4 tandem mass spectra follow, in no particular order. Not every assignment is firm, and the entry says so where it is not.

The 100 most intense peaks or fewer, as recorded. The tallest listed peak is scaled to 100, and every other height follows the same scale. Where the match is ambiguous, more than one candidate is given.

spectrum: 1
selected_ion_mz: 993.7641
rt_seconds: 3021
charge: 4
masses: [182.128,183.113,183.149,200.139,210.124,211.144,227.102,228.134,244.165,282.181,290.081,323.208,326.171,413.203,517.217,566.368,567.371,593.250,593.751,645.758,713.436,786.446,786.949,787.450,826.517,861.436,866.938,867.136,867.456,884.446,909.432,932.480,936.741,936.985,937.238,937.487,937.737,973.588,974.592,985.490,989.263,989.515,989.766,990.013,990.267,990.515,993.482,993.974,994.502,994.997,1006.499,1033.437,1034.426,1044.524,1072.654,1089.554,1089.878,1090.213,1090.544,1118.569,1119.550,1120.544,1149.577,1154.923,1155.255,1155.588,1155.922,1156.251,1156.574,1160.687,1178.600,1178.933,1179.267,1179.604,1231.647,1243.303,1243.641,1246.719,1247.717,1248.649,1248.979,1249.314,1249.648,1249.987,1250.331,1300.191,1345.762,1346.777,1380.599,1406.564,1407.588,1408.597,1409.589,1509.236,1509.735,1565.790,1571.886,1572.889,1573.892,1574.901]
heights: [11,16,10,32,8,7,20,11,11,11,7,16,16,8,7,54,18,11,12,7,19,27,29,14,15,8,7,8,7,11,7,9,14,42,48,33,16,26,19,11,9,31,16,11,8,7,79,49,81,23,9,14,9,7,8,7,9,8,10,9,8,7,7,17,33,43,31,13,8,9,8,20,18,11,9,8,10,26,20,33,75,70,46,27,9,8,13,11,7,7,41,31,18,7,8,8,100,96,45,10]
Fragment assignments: no ion series assigned
Rank 1: unknown

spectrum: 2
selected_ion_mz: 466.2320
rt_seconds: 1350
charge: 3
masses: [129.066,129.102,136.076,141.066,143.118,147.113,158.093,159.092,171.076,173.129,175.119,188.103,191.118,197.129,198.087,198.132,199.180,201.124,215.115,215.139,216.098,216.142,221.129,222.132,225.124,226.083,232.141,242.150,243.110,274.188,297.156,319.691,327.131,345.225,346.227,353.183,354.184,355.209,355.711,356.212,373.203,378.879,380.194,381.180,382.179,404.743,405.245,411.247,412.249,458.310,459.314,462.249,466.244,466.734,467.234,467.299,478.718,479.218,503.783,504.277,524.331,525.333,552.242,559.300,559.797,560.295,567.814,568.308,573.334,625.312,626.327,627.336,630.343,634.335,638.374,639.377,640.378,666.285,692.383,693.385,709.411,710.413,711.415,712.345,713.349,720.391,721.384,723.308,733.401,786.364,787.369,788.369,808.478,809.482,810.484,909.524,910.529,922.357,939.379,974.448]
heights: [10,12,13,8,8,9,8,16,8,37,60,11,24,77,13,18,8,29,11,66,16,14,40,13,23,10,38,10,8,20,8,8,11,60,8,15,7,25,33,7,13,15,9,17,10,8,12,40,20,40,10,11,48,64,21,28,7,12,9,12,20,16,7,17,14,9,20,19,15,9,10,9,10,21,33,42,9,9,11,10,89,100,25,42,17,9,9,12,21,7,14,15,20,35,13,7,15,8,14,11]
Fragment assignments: 175.119 (y1 +R) | 232.141 (y2 +G) | 345.225 (y3 +I) | 458.310 (y4 +L) | 573.334 (y5 +D) | 723.308 (b6) | 939.379 (b8 +TD) | 158.093 (y1-NH3) | 215.115 (y2-NH3) | 922.357 (b8-NH3) | 346.227 (y3 M+1) | 459.314 (y4 M+1)
Rank 1: [Carbamidomethyl]-DLHDANTDLIGR - 25%; DLH[Carbamidomethyl]DANTDLIGR - 25%; D[Carbamidomethyl]LHDANTDLIGR - 15%; DLHDANTD[Carbamidomethyl]LIGR - 5%
Localization is not certain.

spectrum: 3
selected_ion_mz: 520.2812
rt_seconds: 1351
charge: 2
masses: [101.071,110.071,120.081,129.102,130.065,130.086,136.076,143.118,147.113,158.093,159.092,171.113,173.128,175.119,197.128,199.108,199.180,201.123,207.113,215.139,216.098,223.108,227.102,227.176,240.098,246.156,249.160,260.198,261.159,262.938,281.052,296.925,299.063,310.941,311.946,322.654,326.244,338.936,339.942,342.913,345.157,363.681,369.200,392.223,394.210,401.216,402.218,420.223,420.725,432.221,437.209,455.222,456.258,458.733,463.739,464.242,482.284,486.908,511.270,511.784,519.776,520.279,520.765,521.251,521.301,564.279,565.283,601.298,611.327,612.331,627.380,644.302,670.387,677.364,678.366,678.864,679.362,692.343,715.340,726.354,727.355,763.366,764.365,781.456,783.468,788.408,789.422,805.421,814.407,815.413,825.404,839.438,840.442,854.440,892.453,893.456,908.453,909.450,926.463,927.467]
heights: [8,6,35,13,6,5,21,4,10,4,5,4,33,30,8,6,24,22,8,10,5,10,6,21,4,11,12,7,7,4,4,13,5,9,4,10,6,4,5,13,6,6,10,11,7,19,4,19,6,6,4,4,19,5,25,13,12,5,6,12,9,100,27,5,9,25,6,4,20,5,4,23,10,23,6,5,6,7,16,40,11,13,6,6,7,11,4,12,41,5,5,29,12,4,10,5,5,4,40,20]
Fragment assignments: 175.119 (y1 +R) | 369.200 (y2 +H[Carbamidomethyl]) | 482.284 (y3 +L) | 611.327 (y4 +E) | 726.354 (y5 +D) | 363.681 (y5++) | 839.438 (y6 +L) | 420.223 (y6++) | 926.463 (y7 +S) | 463.739 (y7++) | 201.123 (b2 +LS) | 158.093 (y1-NH3) | 908.453 (y7-H2O) | 455.222 (y7-NH3++) | 173.128 (a2) | 520.279 (prec++) | 110.071 (Imm-H) | 420.725 (y6++ M+1) | 464.242 (y7++ M+1) | 612.331 (y4 M+1) | 727.355 (y5 M+1) | 840.442 (y6 M+1) | 909.450 (y7-H2O M+1) | 927.467 (y7 M+1)
Rank 1: LSLDELH[Carbamidomethyl]R - 90%
Precursor error: +2.0 ppm | Cleavages seen: 7 of 7 | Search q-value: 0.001

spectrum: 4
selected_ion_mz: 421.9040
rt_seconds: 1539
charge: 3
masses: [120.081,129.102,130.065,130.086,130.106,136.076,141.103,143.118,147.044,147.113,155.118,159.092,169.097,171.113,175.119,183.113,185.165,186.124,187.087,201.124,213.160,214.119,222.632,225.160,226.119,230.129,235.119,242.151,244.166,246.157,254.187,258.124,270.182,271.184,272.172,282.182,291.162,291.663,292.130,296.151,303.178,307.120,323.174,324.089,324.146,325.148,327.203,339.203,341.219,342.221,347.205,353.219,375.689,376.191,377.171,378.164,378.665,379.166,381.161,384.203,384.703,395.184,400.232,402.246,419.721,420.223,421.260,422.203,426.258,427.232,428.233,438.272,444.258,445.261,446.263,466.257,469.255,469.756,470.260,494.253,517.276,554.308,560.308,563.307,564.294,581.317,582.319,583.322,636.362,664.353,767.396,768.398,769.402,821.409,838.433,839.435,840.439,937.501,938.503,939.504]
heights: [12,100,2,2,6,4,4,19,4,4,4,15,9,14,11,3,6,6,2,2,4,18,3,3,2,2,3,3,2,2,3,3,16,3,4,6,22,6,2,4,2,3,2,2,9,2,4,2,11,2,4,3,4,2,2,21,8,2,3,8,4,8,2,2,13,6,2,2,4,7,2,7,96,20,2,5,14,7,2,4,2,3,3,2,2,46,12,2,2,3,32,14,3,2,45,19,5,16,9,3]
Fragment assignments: 175.119 (y1 +R) | 246.157 (y2 +A) | 347.205 (y3 +T) | 444.258 (y4 +P) | 222.632 (y4++) | 581.317 (y5 +H) | 291.162 (y5++) | 767.396 (y6 +W) | 384.203 (y6++) | 838.433 (y7 +A) | 419.721 (y7++) | 937.501 (y8 +V) | 469.255 (y8++) | 554.308 (y10++ +GI) | 214.119 (b2 +[Carbamidomethyl]-VG) | 327.203 (b3 +I) | 427.232 (y4-NH3) | 563.307 (y5-H2O) | 564.294 (y5-NH3) | 375.689 (y6-NH3++) | 821.409 (y7-NH3) | 129.102 (a1) | 186.124 (a2) | 143.118 (internal-GI-CO) | 171.113 (internal-GI) | 185.165 (internal-IV-CO) | 213.160 (internal-IV) | 230.129 (internal-AW-CO) | 235.119 (internal-HP) | 258.124 (internal-AW) | 270.182 (internal-GIV) | 296.151 (internal-WH-CO) | 324.146 (internal-WH) | 341.219 (internal-GIVA) | 395.184 (internal-AWH) | 494.253 (internal-VAWH) | 159.092 (Imm-W) | 130.106 (a1 M+1) | 271.184 (internal-GIV M+1) | 291.663 (y5++ M+1) | 325.148 (internal-WH M+1) | 342.221 (internal-GIVA M+1) | 376.191 (y6-NH3++ M+1) | 384.703 (y6++ M+1) | 420.223 (y7++ M+1) | 428.233 (y4-NH3 M+1) | 445.261 (y4 M+1) | 446.263 (y4 M+2) | 469.756 (y8++ M+1) | 470.260 (y8++ M+2) | 582.319 (y5 M+1) | 583.322 (y5 M+2) | 768.398 (y6 M+1) | 769.402 (y6 M+2) | 839.435 (y7 M+1) | 840.439 (y7 M+2) | 938.503 (y8 M+1) | 939.504 (y8 M+2)
Rank 1: [Carbamidomethyl]-VGIVAWHPTAR - 90%
Precursor error: +1.4 ppm | Cleavages seen: 10 of 10 | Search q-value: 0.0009

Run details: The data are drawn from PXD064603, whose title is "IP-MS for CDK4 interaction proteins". Sample: Homo sapiens. The sample: strain: HEK-293T; material: cells; genotype: Flag empty vector; treatment: anti-Flag immunoprecipitation; time: 48 h after transfection; extract: Flag M2-agarose pull-down, SDS-PAGE. Proteins were digested with trypsin. Spectra were acquired by HCD fragmentation; the instrument was Orbitrap Fusion Lumos.